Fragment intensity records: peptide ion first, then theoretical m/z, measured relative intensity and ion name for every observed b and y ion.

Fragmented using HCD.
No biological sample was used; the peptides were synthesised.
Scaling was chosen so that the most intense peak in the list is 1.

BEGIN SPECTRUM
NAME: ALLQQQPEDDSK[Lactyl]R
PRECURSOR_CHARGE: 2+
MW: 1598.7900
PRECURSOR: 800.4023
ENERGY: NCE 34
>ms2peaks
175.1190 <0.09> (y1)
185.1284 <0.18> (b2)
298.2125 <0.05> (b3)
375.2350 <0.02> (y2)
426.2711 <0.06> (b4)
459.7118 <0.06> (y7^2)
462.2671 <0.11> (y3)
554.3297 <0.04> (b5)
577.2940 <0.10> (y4)
682.3882 <0.02> (b6)
692.3210 <0.06> (y5)
821.3635 <0.03> (y6)
918.4163 <1.00> (y7)
1046.4749 <0.14> (y8)
1174.5334 <0.21> (y9)
1302.5920 <0.07> (y10)
1415.6761 <0.03> (y11)
END SPECTRUM

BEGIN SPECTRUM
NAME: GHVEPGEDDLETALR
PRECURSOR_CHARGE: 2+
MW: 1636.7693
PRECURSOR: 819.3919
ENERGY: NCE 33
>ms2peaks
175.1190 <0.19> (y1)
195.0876 <0.85> (b2)
294.1561 <0.46> (b3)
423.1987 <0.31> (b4)
460.2878 <0.06> (y4)
608.2962 <0.07> (y11^2)
702.4145 <0.13> (y6)
817.4414 <0.10> (y7)
932.4683 <0.05> (y8)
1118.5323 <0.09> (y10)
1215.5852 <1.00> (y11)
1344.6278 <0.26> (y12)
1443.6962 <0.23> (y13)
END SPECTRUM

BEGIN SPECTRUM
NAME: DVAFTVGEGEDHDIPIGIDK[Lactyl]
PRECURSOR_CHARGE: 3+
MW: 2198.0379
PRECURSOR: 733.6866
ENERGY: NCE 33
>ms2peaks
110.0706 <0.01> (y1^2)
215.1026 <1.00> (b2)
286.1397 <0.15> (b3)
690.8357 <0.03> (y12^2)
783.8677 <0.12> (y14^2)
833.4020 <0.14> (y15^2)
883.9258 <0.07> (y16^2)
957.4600 <0.03> (y17^2)
992.9786 <0.03> (y18^2)
1566.7281 <0.03> (y14)
END SPECTRUM

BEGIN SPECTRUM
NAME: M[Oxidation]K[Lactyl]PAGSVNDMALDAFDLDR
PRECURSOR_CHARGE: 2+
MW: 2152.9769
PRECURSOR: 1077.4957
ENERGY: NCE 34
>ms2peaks
175.1190 <1.00> (y1)
348.1588 <0.55> (b2)
403.2299 <0.39> (y3)
516.2487 <0.14> (b4)
518.2569 <0.18> (y4)
518.2589 <0.18> (y9^2)
665.3253 <0.22> (y5)
736.3624 <0.81> (y6)
851.3893 <0.30> (y7)
903.9200 <0.23> (y17^2)
964.4734 <0.20> (y8)
1035.5105 <0.56> (y9)
1166.5510 <0.26> (y10)
1395.6208 <0.48> (y12)
1494.6893 <0.26> (y13)
1581.7213 <0.18> (y14)
1638.7428 <0.18> (y15)
1806.8326 <0.68> (y17)
END SPECTRUM

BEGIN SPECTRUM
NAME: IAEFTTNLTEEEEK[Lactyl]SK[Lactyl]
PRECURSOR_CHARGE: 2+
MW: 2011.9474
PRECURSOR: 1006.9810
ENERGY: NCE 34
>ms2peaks
185.1284 <0.69> (b2)
314.1711 <0.69> (b3)
893.4099 <0.35> (y6)
1022.4525 <0.42> (y7)
1123.5001 <1.00> (y8)
1236.5842 <0.40> (y9)
1350.6271 <0.24> (y10)
1451.6748 <0.31> (y11)
1552.7224 <0.34> (y12)
END SPECTRUM

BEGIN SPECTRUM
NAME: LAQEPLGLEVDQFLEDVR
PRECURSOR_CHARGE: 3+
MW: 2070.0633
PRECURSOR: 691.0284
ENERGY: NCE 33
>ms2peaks
175.1190 <0.31> (y1)
185.1284 <0.11> (b2)
274.1874 <1.00> (y2)
313.1870 <0.14> (b3)
389.2143 <0.18> (y3)
442.2296 <0.20> (b4)
518.2569 <0.43> (y4)
539.2824 <0.05> (b5)
631.3409 <0.75> (y5)
652.3665 <0.08> (b6)
709.3879 <0.30> (b7)
778.4094 <0.60> (y6)
822.4720 <0.21> (b8)
906.4680 <0.30> (y7)
951.5146 <0.29> (b9)
1021.4949 <0.54> (y8)
1050.5830 <0.08> (b10)
1120.5634 <0.21> (y9)
1165.6100 <0.05> (b11)
1249.6060 <0.14> (y10)
1293.6685 <0.04> (b12)
1419.7114 <0.08> (y12)
END SPECTRUM

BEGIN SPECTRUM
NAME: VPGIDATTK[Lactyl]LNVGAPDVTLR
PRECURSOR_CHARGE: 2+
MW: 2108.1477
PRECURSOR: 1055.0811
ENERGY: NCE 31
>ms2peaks
175.1190 <0.58> (y1)
197.1284 <0.35> (b2)
254.1499 <0.38> (b3)
288.2030 <0.11> (y2)
367.2340 <0.22> (b4)
389.2507 <0.33> (y3)
482.2609 <0.44> (b5)
488.3191 <0.54> (y4)
553.2980 <0.14> (b6)
603.3461 <0.02> (y5)
654.3457 <0.19> (b7)
700.3988 <0.88> (y6)
705.3854 <0.01> (b14^2)
755.3934 <0.14> (b8)
771.4359 <0.32> (y7)
828.4574 <1.00> (y8)
927.5258 <0.49> (y9)
928.5098 <0.14> (y17^2)
955.5095 <0.19> (b9)
957.0206 <0.01> (y18^2)
968.0253 <0.02> (b19^2)
1005.5469 <0.61> (y19^2)
1041.5687 <0.74> (y10)
1068.5935 <0.19> (b10)
1154.6528 <0.68> (y11)
1182.6365 <0.18> (b11)
1281.7048 <0.16> (b12)
1354.7689 <0.30> (y12)
1409.7634 <0.05> (b14)
1455.8165 <0.36> (y13)
1506.8163 <0.01> (b15)
1556.8643 <0.20> (y14)
1627.9014 <0.29> (y15)
1720.9116 <0.01> (b17)
1742.9283 <0.17> (y16)
1856.0123 <0.02> (y17)
1913.0338 <0.08> (y18)
1935.0433 <0.01> (b19)
END SPECTRUM